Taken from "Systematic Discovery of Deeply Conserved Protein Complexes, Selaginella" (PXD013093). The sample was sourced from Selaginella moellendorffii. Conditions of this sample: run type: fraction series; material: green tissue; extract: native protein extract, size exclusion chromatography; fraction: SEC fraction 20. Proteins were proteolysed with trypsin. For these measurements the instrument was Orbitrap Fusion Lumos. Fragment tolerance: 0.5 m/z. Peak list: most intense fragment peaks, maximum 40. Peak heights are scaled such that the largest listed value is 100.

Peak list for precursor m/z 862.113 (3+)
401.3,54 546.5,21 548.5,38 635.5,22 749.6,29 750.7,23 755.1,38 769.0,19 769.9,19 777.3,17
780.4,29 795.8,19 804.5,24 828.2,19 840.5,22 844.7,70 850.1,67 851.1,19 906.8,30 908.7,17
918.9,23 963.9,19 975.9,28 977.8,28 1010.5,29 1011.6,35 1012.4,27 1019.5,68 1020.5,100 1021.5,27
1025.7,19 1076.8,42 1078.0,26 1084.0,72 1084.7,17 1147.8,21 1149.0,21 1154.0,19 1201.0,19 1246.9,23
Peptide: LADFVGFGVAVAVGQQYLNSFPER
Confidence: near certain
Other candidates: none
Mods: none
Elemental formula: C120H178N30O34
Monoisotopic mass: 2583.3122 Da
Intensity explained: 55%
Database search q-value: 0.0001
Marked peaks:
401.3,54(y3) 546.5,21(b5) 548.5,38(y4) 635.5,22(y5) 749.6,29(y6) 750.7,23(unassigned) 755.1,38(y13++) 769.0,19(unassigned) 769.9,19(unassigned) 777.3,17(unassigned)
780.4,29(unassigned) 795.8,19(y14-H2O++) 804.5,24(y14++) 828.2,19(unassigned) 840.5,22(unassigned) 844.7,70(unassigned) 850.1,67(unassigned) 851.1,19(unassigned) 906.8,30(b9) 908.7,17(unassigned)
918.9,23(b18++) 963.9,19(unassigned) 975.9,28(b19++) 977.8,28(b10) 1010.5,29(b20-H2O++) 1011.6,35(unassigned) 1012.4,27(unassigned) 1019.5,68(b20++) 1020.5,100(unassigned) 1021.5,27(unassigned)
1025.7,19(y8) 1076.8,42(b11) 1078.0,26(b11 isotope) 1084.0,72(b21-H2O++) 1084.7,17(unassigned) 1147.8,21(b12) 1149.0,21(unassigned) 1154.0,19(y9) 1201.0,19(y22++) 1246.9,23(b13)